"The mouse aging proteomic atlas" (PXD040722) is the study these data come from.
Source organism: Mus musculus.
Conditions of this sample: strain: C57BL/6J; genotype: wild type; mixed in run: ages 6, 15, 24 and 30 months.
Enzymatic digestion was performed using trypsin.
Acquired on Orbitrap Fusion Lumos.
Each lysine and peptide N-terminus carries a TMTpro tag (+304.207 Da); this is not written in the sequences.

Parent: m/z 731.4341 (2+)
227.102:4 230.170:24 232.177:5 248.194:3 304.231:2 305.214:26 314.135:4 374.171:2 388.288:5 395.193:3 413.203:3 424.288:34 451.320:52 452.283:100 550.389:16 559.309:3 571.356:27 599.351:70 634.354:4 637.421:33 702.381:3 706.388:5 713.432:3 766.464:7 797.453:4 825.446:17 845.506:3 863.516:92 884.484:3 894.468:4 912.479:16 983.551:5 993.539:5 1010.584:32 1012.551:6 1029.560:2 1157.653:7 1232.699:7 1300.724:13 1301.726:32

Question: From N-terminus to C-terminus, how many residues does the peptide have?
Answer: 7 residues in total.

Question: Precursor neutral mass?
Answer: Take the m/z, subtract 1.00728, multiply what remains by 2, and you get 1460.854 Da.

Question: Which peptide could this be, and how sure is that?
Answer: FFPESVK [firm]

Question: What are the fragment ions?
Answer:
451.320 y1
550.389 y2
637.421 y3
766.464 y4
863.516 y5
1010.584 y6
452.283 b1
599.351 b2
825.446 b4
912.479 b5
845.506 y5-H2O
894.468 b5-H2O
993.539 b6-H2O
424.288 a1
571.356 a2
797.453 a4
884.484 a5
227.102 int(PE)
314.135 int(PES)
374.171 int(FPE)
413.203 int(PESV)
305.214 tag ion

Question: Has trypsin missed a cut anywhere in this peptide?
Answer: No missed cleavages.